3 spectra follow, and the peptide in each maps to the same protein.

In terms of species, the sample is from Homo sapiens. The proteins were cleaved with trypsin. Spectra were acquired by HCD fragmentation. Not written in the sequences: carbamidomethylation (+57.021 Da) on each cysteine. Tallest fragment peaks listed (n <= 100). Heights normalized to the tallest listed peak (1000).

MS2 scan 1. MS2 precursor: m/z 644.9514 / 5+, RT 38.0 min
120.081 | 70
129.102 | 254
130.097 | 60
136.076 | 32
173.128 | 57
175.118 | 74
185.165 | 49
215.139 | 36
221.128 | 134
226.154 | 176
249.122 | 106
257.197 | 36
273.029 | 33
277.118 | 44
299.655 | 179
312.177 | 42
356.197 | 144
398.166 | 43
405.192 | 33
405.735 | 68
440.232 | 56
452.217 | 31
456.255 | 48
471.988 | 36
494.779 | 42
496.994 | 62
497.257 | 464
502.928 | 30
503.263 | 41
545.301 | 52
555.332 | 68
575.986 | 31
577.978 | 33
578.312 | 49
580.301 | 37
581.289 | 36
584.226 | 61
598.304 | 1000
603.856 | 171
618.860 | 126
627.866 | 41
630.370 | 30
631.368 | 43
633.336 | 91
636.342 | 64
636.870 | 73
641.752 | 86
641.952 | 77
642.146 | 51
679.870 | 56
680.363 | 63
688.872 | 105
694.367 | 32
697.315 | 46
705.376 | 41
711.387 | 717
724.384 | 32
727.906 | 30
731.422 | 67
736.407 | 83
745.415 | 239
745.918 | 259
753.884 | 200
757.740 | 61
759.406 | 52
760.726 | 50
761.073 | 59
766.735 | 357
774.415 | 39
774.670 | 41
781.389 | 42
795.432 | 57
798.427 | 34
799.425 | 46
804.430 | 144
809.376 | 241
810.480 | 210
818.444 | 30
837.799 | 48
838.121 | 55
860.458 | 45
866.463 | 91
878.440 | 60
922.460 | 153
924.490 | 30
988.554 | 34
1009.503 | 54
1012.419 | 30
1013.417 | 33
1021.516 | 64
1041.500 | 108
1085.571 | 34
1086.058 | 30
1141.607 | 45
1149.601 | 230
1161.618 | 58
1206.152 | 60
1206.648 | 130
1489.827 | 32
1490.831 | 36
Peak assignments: y1 +R = 175.118, y2 +H = 312.177, y3 +Q = 440.232, y4 +G = 497.257, y5 +T = 598.304, y5^2 = 299.655, y6 +I = 711.387, y6^2 = 356.197, y7^2 +V = 405.735, y14^2 = 753.884, y14^3 = 502.928, y16^2 +PK = 866.463, y16^3 = 577.978, b2 +KK = 257.197, b2^2 = 129.102, b5 +IEM = 630.370, b6 +E = 759.406, b7 +T = 860.458, b8 +K = 988.554, b8^2 = 494.779, b9^2 +T = 545.301, b12^2 +SIS = 688.872, b13 +I = 1489.827, b13^2 = 745.415, b21^2 = 1149.601, b21^3 = 766.735, b22^2 +I = 1206.152, b22^3 = 804.430, y6-NH3 = 694.367, b12-H2O^2 = 679.870, b12-NH3^2 = 680.363, b13-H2O^2 = 736.407, internal IT = 215.139, internal PK = 226.154, internal PGQD = 398.166, internal PGQDGE = 584.226, y14^3 13C = 503.263, y16^3 13C = 578.312, b13^2 13C = 745.918, b22^2 13C = 1206.648, b13 13C = 1490.831
Potential peptides:
1. KKIEMETKTSISIPKPGQDGEIVITGQHR | 99%

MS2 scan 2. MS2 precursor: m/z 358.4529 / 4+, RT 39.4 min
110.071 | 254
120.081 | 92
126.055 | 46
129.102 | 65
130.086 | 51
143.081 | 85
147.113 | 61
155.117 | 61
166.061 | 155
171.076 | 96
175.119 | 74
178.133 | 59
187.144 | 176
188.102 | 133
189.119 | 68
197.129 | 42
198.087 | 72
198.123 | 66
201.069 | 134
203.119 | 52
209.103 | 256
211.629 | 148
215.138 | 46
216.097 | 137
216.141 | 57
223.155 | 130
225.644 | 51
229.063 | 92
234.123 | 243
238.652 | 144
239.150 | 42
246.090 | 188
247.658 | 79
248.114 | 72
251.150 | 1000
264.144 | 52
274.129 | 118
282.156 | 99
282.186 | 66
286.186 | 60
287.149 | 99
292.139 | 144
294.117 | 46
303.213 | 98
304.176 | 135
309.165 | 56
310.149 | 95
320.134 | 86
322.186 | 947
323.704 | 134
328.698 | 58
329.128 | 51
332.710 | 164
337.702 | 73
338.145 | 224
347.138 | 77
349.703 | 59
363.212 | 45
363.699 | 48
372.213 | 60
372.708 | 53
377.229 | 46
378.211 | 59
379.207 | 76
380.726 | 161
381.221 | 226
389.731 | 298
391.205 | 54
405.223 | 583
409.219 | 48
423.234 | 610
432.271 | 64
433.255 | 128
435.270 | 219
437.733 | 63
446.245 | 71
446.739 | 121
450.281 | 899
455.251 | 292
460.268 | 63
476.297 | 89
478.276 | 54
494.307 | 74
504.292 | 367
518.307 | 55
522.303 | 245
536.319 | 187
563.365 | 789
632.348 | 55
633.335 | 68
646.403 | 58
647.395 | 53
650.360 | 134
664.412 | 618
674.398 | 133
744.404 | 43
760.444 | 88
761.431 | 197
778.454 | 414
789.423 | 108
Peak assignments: y1 +K = 147.113, y2 +R = 303.213, y3 +F = 450.281, y3^2 = 225.644, y4 +L = 563.365, y4^2 = 282.186, y5 +T = 664.412, y5^2 = 332.710, y6 +N = 778.454, y6^2 = 389.731, y7^2 +M = 455.251, b2 +LH = 251.150, b3 +A = 322.186, b4 +T = 423.234, b5 +V = 522.303, y1-H2O = 129.102, y1-NH3 = 130.086, y2-NH3 = 286.186, y3-H2O = 432.271, y3-NH3 = 433.255, y5-H2O = 646.403, y5-H2O^2 = 323.704, y6-H2O = 760.444, y6-NH3 = 761.431, y6-H2O^2 = 380.726, y6-NH3^2 = 381.221, y7-H2O^2 = 446.245, y7-NH3^2 = 446.739, b3-H2O = 304.176, b4-H2O = 405.223, b5-H2O = 504.292, a2 = 223.155, a5 = 494.307, internal TL-CO = 187.144, internal NT-CO = 188.102, internal TL-H2O = 197.129, internal NT-H2O = 198.087, internal HA = 209.103, internal TL = 215.138, internal NT = 216.097, internal MN = 246.090, internal HAT-H2O = 292.139, internal HAT = 310.149, internal MNT-H2O = 329.128, internal MNT = 347.138, internal HATV = 409.219, internal TLFR = 518.307, H immonium = 110.071, F immonium = 120.081
Potential peptides:
1. LHATVMNTLFRK | 99%

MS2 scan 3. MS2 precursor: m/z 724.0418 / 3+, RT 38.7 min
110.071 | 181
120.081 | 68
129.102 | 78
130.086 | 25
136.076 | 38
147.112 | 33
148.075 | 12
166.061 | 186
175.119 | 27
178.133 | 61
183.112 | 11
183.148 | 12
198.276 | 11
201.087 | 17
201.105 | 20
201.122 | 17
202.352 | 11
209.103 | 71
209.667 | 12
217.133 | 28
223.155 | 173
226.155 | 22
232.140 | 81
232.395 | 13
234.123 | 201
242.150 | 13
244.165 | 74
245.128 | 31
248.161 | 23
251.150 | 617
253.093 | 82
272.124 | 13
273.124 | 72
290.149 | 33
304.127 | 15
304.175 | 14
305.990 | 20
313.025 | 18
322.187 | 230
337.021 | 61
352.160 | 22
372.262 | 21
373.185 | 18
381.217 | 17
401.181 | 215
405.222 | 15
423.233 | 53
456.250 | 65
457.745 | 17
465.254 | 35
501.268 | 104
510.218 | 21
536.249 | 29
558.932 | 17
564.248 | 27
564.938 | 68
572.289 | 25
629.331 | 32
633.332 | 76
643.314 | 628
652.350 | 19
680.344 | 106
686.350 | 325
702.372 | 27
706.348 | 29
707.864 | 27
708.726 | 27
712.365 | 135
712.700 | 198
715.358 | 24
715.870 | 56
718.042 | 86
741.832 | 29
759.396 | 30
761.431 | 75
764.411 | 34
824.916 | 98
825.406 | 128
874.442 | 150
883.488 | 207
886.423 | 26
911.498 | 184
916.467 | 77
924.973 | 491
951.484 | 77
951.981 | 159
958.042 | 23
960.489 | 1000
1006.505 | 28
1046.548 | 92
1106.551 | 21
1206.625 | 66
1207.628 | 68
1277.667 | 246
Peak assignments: y1 +R = 175.119, y2 +G = 232.140, y6 = 643.314, y12^2 = 702.372, y13^2 +N = 759.396, y14^2 +M = 824.916, y15^2 +V = 874.442, y16^2 +T = 924.973, y17^2 +A = 960.489, y18^3 +H = 686.350, b2 +LH = 251.150, b3 +A = 322.187, b4 +T = 423.233, b13^2 = 764.411, y16-NH3^2 = 916.467, y17-H2O^2 = 951.484, y17-NH3^2 = 951.981, b3-H2O = 304.175, b4-H2O = 405.222, a2 = 223.155, parent-H2O^3 = 718.042, internal TV-H2O = 183.112, internal AE = 201.087, internal TV = 201.122, internal HA = 209.103, H immonium = 110.071, F immonium = 120.081
Potential peptides:
1. LHATVMNTLFRKDPNAEGR | 99%

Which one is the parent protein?
Activating signal cointegrator 1 complex subunit 1 (ASCC1, Q8N9N2).

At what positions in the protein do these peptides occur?
KKIEMETKTSISIPKPGQDGEIVITGQHR (110-138), LHATVMNTLFRK (304-315), LHATVMNTLFRKDPNAEGR (304-322).

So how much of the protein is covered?
Sequence coverage is 12% (48 of 400 residues).